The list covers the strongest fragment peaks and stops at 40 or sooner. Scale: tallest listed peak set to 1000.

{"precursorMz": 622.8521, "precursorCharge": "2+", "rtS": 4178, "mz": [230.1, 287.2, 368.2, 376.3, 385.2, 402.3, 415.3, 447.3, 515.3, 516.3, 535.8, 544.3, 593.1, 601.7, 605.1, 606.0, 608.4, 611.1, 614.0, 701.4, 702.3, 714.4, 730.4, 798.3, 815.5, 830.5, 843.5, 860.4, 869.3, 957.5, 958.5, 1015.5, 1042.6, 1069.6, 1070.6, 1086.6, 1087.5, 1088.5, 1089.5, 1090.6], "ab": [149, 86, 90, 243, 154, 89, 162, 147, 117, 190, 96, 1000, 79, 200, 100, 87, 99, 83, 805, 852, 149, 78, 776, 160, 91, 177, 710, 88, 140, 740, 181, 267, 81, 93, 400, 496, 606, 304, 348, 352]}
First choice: (tmt)-GQEWINLR 99%
Molecular formula: C53[13C]4H90N15[15N]O15
Theoretical neutral mass: 1243.6876 Da
Precursor mass error: +1.6 ppm
Fragment matches: 544.3: b3, 701.4: y5, 614.0: precursor-H2O 2+, 730.4: b4, 957.5: b6, 843.5: b5, 1070.6: b7, 516.3: a3, 830.5: y6, 415.3: b2, 385.2: y3-NH3, 702.3: y5 13C, 515.3: y4, 815.5: a5, 402.3: y3, 287.2: b1, 1042.6: a7

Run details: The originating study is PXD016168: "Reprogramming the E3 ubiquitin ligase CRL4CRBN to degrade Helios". The sample was prepared from Homo sapiens. Recorded for this sample: run type: fraction series; strain: Jurkat; material: cells; health: T-cell acute lymphoblastic leukemia cell line; time: 4 hours; tmt channels: vehicle (DMSO) x3, ALV1 1 µM, ALV2 1 µM; fraction: 3. enzyme=trypsin. Fragmentation: CID; instrument: Orbitrap Fusion Lumos. The fragment scans are low resolution (about ±0.5 m/z).